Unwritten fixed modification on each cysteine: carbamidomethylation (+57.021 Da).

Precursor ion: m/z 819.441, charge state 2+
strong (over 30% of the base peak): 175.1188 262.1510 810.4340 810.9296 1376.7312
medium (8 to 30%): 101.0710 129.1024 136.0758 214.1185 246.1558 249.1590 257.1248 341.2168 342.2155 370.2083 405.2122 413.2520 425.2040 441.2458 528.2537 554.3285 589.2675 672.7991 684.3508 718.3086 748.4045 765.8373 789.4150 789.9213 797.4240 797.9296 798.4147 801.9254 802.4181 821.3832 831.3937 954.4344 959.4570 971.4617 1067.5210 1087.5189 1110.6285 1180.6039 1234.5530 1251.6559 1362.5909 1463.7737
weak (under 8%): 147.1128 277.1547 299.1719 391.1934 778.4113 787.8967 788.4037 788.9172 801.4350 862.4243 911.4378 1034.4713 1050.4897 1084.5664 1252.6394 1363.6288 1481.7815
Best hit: AAGGLAIIGTERHESR [secure]
Molecular formula: C68H116N24O23
Monoisotopic mass: 1636.8645 Da
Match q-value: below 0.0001
Neutral mass: 1636.867 Da
Residues the ladder does not order: G9-E11
Labelled peaks: [(175.1188, "y(1)"), (257.1248, "b(4)"), (262.1510, "y(2)"), (299.1719, "internal-AGGL"), (342.2155, "a(5)"), (370.2083, "b(5)"), (391.1934, "y(3)"), (413.2520, "a(6)"), (441.2458, "b(6)"), (528.2537, "y(4)"), (554.3285, "b(7)"), (684.3508, "y(5)"), (748.4045, "y(14)^2"), (810.4340, "prec-H2O^2"), (810.9296, "prec-NH3^2"), (954.4344, "y(8)-NH3"), (971.4617, "y(8)"), (1067.5210, "y(9)-NH3"), (1110.6285, "b(12)"), (1180.6039, "y(10)-NH3"), (1251.6559, "y(11)-NH3"), (1376.7312, "b(14)"), (1463.7737, "b(15)")]
Further peaks fit a co-eluting peptide: LYQM[Oxidation]QQLENNDAR, charge 2, m/z 819.89; its peaks: y(2) 246.1558, b(2) 277.1547, b(3) 405.2122, y(5) 589.2675, y(6) 718.3086, y(7) 831.3937, y(8) 959.4570, b(8) 1050.4897, y(9) 1087.5189, y(10) 1234.5530

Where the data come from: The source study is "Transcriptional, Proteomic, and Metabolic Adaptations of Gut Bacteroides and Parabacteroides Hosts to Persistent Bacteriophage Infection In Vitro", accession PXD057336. Peptides were generated by digestion with trypsin. Fragmentation: HCD; instrument: Orbitrap Exploris 480.